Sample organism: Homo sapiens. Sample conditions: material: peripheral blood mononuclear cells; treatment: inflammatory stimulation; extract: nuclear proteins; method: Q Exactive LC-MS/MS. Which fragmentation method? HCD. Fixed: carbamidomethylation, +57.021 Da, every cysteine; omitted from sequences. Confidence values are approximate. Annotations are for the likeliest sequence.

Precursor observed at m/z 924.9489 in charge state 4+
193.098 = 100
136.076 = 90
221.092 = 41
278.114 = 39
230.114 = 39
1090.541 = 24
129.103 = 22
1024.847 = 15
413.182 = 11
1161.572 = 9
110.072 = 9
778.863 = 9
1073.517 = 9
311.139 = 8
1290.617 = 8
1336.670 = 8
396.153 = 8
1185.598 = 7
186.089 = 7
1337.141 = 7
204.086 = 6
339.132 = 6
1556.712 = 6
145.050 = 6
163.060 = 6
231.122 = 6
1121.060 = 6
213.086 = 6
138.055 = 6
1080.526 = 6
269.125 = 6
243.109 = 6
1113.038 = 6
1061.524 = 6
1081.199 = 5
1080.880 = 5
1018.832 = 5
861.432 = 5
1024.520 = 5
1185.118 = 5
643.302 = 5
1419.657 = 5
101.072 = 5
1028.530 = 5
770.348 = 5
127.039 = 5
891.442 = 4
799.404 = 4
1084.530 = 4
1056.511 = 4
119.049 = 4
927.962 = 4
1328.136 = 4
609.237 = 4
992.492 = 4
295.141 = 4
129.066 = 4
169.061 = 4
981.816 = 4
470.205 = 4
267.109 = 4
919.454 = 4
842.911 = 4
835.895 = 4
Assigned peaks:
230.11  y2 +PN
643.30  y6
799.40  y7 +R
1090.54  y10 +PGH
1161.57  y11 +A
1290.62  y12 +E
1419.66  y13 +E
1556.71  y14 +H
778.86  y14++
842.91  y15++ +K
927.96  y17++ +GI
1121.06  y21++
1185.12  y22++ +K
1336.67  y25++ +STD
891.44  y25+++
981.82  y28+++ +GTL
1024.52  y30+++ +GA
221.09  b2 +GY
278.11  b3 +G
1018.83  b30+++
213.09  y2-NH3
919.45  y8-NH3
1073.52  y10-NH3
770.35  y14-NH3++
1328.14  y25-NH3++
609.24  b6-NH3
193.10  a2
129.07  internal-GA
186.09  internal-GQ
243.11  internal-GQG
267.11  internal-HE
396.15  internal-HEE
101.07  immonium Q
110.07  immonium H
136.08  immonium Y
1024.85  y30+++ 13C
Hits: {"GYGYGQGAGTLSTDKGESLGIKHEEAPGHRPTTNPN": "90%"}
Mods: none | Monoisotopic mass: 3695.7564 Da | Mass error: +2.7 ppm | Protein's organism: Homo sapiens